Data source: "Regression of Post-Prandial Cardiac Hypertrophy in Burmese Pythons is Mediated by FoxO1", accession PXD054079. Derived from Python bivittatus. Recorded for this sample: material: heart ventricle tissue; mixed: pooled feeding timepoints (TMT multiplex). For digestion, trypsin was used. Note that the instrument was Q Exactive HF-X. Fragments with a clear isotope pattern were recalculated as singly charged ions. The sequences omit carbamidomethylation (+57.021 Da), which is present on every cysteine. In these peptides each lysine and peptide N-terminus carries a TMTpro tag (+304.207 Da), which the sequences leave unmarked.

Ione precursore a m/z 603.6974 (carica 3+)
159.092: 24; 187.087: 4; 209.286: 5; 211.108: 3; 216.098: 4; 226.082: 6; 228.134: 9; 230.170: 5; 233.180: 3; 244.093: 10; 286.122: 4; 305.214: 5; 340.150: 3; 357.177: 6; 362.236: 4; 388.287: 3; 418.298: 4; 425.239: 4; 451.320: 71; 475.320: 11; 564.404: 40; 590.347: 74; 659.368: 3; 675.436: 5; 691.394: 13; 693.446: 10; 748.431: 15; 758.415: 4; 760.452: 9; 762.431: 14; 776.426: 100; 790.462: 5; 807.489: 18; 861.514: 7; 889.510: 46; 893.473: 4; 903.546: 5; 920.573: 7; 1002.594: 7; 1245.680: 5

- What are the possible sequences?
  GIDWILNEIK
Reliability: near certain, 99%

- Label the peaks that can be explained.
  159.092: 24 immonium W; 187.087: 4 ?; 209.286: 5 ?; 211.108: 3 ?; 216.098: 4 NE-CO internal; 226.082: 6 NE-H2O internal; 228.134: 9 LN internal; 230.170: 5 ?; 233.180: 3 ?; 244.093: 10 NE internal; 286.122: 4 ?; 305.214: 5 tag ion; 340.150: 3 ?; 357.177: 6 LNE internal; 362.236: 4 b1; 388.287: 3 ?; 418.298: 4 ?; 425.239: 4 ?; 451.320: 71 y1; 475.320: 11 b2; 564.404: 40 y2; 590.347: 74 b3; 659.368: 3 y8-NH3^2; 675.436: 5 y3-H2O; 691.394: 13 ?; 693.446: 10 y3; 748.431: 15 a4; 758.415: 4 b4-H2O; 760.452: 9 ?; 762.431: 14 ?; 776.426: 100 b4; 790.462: 5 y4-NH3; 807.489: 18 y4; 861.514: 7 a5; 889.510: 46 b5; 893.473: 4 ?; 903.546: 5 y5-NH3; 920.573: 7 y5; 1002.594: 7 b6; 1245.680: 5 b8